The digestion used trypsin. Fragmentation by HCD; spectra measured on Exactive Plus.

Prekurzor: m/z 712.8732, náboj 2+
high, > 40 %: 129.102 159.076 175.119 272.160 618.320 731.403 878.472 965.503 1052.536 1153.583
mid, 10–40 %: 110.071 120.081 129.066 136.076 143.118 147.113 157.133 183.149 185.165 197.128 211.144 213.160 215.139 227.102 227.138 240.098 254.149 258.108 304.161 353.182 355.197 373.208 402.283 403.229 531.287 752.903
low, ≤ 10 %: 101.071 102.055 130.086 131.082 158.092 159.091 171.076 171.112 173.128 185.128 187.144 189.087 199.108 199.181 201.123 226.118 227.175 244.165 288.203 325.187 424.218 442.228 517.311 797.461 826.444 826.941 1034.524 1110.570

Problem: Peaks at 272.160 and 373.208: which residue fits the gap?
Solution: It works out to 101.048, which fits threonine (T) (residue mass 101.048).

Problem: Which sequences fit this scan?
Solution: TGLTSSFLSQVER - high, 99%

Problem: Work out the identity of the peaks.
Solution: y1 = 175.119, y2 = 304.161, y3 = 403.229, y4 = 531.287, y5 = 618.320, y6 = 731.403, y7 = 878.472, y8 = 965.503, y9 = 1052.536, y10 = 1153.583, b2 = 159.076, b3 = 272.160, b4 = 373.208, y1-NH3 = 158.092, y9-H2O = 1034.524, b3-H2O = 254.149, b4-H2O = 355.197, b5-H2O = 442.228, a2 = 131.082, a3 = 244.165, int. GL-CO = 143.118, int. TS-H2O = 171.076, int. GL = 171.112, int. LS-CO = 173.128, int. LT-CO = 187.144, int. TS = 189.087, int. LT-H2O = 197.128, int. LS = 201.123, int. LT = 215.139, imm. Q = 101.071, imm. E = 102.055, imm. F = 120.081

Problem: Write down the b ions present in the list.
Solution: b2, b3 and b4.

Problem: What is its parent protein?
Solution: Transcriptional regulator, MerR family (Moth_2004, Q2RGY9), residues 24 to 36 (not unique: other genes encoding it, 1).

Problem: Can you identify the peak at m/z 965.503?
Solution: You are looking at y8 at m/z 965.503, which corresponds to the last 8 residues (SFLSQVER), charge 1+.

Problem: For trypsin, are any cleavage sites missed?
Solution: There are none.